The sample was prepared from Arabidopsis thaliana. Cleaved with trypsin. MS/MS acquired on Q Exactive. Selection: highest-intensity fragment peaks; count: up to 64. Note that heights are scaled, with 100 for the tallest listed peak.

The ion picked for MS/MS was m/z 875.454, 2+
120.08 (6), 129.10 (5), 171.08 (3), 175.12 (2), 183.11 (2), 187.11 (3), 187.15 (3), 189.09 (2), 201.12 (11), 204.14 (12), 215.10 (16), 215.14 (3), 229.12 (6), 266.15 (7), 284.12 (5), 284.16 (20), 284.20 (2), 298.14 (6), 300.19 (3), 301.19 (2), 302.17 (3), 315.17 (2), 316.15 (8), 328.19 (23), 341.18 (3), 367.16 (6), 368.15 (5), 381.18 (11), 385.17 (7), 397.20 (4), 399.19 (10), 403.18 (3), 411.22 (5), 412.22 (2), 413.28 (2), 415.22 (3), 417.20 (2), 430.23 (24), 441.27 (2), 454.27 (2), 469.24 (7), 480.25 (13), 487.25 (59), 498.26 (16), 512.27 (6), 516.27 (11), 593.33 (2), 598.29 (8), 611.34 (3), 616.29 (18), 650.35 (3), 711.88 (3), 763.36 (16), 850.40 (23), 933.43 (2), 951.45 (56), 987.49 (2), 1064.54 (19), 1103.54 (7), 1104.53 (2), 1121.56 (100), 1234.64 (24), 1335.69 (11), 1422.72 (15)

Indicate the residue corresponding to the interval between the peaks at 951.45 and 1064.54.
Gap of 113.09 observed, consistent with residue mass 113.08 for leucine or isoleucine (L/I).

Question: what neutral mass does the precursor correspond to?
Neutral mass = 2 × (m/z − 1.00728) = 1748.893 Da.

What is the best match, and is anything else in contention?
VDISTIGITSFEGPEGK (confidence 0.99)

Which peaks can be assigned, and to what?
- imm. F, 120.08
- y(1)-H2O, 129.10
- int. ST-H2O, 171.08
- int. IS-H2O, 183.11
- a(2), 187.11
- int. TI-CO, 187.15
- int. ST, 189.09
- int. IS, 201.12
- y(2), 204.14
- b(2), 215.10
- int. TI, 215.14
- int. DI, 229.12
- int. EGP, 284.12
- int. IST-H2O, 284.16
- int. IGI, 284.20
- a(3), 300.19
- int. IST, 302.17
- y(3)-H2O, 315.17
- y(3)-NH3, 316.15
- b(3), 328.19
- b(4)-H2O, 397.20
- y(4)-H2O, 412.22
- b(4), 415.22
- int. DIST, 417.20
- y(4), 430.23
- y(5)-H2O, 469.24
- y(5), 487.25
- b(5)-H2O, 498.26
- b(5), 516.27
- y(6)-H2O, 598.29
- b(6)-H2O, 611.34
- y(6), 616.29
- y(7), 763.36
- y(8), 850.40
- y(9)-H2O, 933.43
- y(9), 951.45
- y(10), 1064.54
- y(11)-H2O, 1103.54
- y(11)-NH3, 1104.53
- y(11), 1121.56
- y(12), 1234.64
- y(13), 1335.69
- y(14), 1422.72